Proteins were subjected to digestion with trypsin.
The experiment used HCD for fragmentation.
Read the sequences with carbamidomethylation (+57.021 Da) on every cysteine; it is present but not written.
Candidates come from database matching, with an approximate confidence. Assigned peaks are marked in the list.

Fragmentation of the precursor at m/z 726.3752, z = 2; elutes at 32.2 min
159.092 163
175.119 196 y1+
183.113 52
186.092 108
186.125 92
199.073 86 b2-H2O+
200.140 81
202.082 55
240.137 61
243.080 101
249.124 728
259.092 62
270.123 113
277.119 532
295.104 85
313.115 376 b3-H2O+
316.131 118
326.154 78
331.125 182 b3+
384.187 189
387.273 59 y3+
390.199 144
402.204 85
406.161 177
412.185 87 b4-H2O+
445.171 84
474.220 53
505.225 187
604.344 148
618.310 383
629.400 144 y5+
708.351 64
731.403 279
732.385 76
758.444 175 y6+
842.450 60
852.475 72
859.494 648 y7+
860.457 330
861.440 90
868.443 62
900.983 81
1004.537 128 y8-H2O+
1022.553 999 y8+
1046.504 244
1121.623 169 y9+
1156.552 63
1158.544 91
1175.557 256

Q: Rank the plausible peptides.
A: ESNVYTEIEVLR - secure
Probable co-eluting peptide: FEEWEILDNEK/2 at m/z 726.34, with b2+ = 277.12 | y3+ = 390.20 | b3+ = 406.16 | y4+ = 505.23 | y5+ = 618.31 | y9+ = 1175.56